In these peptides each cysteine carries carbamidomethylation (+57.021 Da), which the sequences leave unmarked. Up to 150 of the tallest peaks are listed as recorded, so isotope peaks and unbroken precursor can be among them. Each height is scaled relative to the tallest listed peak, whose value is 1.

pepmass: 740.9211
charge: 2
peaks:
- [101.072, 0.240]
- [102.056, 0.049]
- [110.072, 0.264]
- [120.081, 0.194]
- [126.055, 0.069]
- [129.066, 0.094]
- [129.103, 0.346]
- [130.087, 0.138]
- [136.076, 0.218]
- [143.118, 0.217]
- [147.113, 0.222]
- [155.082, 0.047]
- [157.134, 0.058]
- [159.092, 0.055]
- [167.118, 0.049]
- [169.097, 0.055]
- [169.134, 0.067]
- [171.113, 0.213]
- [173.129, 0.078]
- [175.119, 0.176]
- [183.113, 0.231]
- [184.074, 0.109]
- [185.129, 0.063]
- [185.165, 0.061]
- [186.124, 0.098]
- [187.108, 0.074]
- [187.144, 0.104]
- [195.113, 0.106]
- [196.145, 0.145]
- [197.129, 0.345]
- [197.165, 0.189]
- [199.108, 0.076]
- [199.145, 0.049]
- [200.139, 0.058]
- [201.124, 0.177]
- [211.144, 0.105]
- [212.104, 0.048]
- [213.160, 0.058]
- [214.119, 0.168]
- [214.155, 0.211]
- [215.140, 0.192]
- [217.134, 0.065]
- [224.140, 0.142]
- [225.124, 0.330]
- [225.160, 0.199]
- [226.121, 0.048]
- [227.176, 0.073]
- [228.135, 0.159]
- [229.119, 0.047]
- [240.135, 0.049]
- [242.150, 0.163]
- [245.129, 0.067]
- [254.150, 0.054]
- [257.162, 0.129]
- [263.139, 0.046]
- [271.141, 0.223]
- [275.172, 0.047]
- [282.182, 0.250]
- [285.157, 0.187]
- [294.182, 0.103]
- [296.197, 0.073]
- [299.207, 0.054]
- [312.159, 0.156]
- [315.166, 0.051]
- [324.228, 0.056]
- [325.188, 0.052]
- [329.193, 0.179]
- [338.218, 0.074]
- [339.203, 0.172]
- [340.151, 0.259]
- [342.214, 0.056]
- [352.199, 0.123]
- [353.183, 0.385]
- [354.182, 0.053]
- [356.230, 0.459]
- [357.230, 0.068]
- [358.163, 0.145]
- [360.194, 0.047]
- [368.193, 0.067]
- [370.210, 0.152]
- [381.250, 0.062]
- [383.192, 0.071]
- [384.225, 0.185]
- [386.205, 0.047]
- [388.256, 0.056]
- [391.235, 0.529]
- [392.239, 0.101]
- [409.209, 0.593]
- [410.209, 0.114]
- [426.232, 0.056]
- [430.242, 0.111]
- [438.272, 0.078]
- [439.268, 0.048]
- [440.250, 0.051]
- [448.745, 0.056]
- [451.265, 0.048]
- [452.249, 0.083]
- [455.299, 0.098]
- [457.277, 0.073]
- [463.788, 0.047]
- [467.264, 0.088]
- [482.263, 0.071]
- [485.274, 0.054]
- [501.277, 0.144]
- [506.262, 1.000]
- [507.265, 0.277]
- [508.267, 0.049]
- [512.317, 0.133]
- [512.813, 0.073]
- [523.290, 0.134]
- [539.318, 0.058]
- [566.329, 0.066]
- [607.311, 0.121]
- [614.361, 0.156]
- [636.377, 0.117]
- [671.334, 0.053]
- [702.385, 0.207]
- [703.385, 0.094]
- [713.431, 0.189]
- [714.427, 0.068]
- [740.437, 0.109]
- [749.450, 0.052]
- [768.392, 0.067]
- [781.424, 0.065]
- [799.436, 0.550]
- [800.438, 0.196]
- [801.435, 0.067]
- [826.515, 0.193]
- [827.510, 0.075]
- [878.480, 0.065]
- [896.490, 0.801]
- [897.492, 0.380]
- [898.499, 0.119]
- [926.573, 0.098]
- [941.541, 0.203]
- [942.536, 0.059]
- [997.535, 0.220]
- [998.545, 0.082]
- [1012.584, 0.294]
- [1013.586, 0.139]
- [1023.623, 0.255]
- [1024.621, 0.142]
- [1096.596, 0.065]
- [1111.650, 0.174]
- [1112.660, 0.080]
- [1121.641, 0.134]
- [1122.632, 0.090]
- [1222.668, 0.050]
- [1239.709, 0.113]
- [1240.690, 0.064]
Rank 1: QLQVADIVIATPGR [0.90]
Modified residues: none | Error: -9.0 ppm | Explained intensity: 20% | Backbone bonds with an ion: 11 of 13 | Organism: Neurospora crassa | Measured neutral mass: 1479.828 Da
Annotation: 175.119 = y1, 329.193 = y3, 430.242 = y4, 501.277 = y5, 614.361 = y6, 713.431 = y7, 826.515 = y8, 941.541 = y9, 1012.584 = y10, 1111.650 = y11, 1239.709 = y12, 242.150 = b2, 370.210 = b3, 1222.668 = y12-NH3, 224.140 = b2-H2O, 225.124 = b2-NH3, 352.199 = b3-H2O, 353.183 = b3-NH3, 451.265 = b4-H2O, 452.249 = b4-NH3, 523.290 = b5-NH3, 101.072 = a1, 214.155 = a2, 342.214 = a3, 942.536 = y9 isotope, 1013.586 = y10 isotope, 1112.660 = y11 isotope

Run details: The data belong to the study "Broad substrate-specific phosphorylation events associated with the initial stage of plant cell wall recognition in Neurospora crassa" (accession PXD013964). Sample from Neurospora crassa. Sample conditions: strain: FGSC 2489; genotype: wild type; medium: Vogel's salts, pre-grown on 2% sucrose; treatment: cellobiose; dose: 0.5%; time: 2 minute. The proteins underwent trypsin digestion. What were the spectra measured on? Q Exactive.